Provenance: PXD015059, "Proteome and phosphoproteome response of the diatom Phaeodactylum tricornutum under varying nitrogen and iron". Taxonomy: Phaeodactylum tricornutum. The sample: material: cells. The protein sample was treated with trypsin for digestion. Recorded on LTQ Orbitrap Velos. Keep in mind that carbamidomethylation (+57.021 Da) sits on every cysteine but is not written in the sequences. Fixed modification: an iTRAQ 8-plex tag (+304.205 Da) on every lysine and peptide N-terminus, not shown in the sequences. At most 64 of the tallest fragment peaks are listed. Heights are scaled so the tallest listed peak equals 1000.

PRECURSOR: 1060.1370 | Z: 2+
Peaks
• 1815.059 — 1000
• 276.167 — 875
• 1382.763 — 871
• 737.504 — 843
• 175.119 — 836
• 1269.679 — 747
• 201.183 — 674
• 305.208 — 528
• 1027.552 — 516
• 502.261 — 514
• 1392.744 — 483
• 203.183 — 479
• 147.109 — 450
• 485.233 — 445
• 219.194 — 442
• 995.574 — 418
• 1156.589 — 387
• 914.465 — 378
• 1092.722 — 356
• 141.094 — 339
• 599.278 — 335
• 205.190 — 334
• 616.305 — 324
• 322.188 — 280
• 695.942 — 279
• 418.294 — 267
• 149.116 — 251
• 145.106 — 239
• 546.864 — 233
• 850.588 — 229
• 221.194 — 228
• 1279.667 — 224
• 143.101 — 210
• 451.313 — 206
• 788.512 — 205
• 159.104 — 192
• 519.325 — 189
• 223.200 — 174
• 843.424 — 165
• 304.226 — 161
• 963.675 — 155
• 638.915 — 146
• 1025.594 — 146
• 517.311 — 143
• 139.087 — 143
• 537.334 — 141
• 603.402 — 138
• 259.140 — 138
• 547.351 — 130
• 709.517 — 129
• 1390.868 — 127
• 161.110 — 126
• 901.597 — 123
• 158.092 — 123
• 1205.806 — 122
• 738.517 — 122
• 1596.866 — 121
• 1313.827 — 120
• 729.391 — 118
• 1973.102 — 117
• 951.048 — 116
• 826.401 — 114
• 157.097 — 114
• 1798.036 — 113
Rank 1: KIIEIANINPETR 0.99
PTMs: only the fixed ones
Formula: C80[13C]14H163N25[15N]2O27
Calculated monoisotopic mass: 2118.2622 Da
Precursor mass error: -1.3 ppm
Intensity explained: 48%
From protein: Small ribosomal subunit protein uS13c (rps13, A0T0J8)
Location: 32-44
Species: Phaeodactylum tricornutum
Neutral mass: 2118.259 Da
Order not fixed by the main ion series: P10-E11
Interpreted peaks: y1 (175.119), y2 (276.167), y4 (502.261), y5 (616.305), y6 (729.391), y7 (843.424), y8 (914.465), y9 (1027.552), y10 (1156.589), y11 (1269.679), y12 (1382.763), b1 (737.504), b2 (850.588), b3 (963.675), b4 (1092.722), b5 (1205.806), b6++ (638.915), b7 (1390.868), b7++ (695.942), y1-NH3 (158.092), y2-NH3 (259.140), y4-NH3 (485.233), y5-NH3 (599.278), y7-NH3 (826.401), a1 (709.517)